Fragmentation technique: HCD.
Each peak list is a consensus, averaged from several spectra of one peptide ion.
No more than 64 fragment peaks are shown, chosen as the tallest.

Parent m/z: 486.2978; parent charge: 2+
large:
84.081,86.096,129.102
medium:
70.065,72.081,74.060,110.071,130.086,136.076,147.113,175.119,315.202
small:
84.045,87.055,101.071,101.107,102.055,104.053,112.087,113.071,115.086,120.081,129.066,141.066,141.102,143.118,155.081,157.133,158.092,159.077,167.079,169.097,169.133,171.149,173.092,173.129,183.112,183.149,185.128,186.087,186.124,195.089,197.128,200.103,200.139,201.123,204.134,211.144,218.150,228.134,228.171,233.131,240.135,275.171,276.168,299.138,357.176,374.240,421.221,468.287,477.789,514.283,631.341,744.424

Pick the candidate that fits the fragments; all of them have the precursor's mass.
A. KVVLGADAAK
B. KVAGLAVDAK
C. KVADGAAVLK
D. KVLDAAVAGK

Final answer: D, KVLDAAVAGK. Matched b and y ions by option: 4 for A, 4 for B, 3 for C and 7 for D.

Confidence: very high
Matched peaks: 129.102: y1-H2O, 86.096: Imm-L/I, 84.081: Imm-K-NH3, 72.081: Imm-V, 147.113: y1, 130.086: y1-NH3, 204.134: y2, 275.171: y3, 744.424: y8, 101.107: a1, 186.124: y2-H2O, 631.341: y7, 228.171: b2, 477.789: prec-NH3++, 211.144: b2-NH3, 374.240: y4, 357.176: int. DAAV, 228.134: int. VAG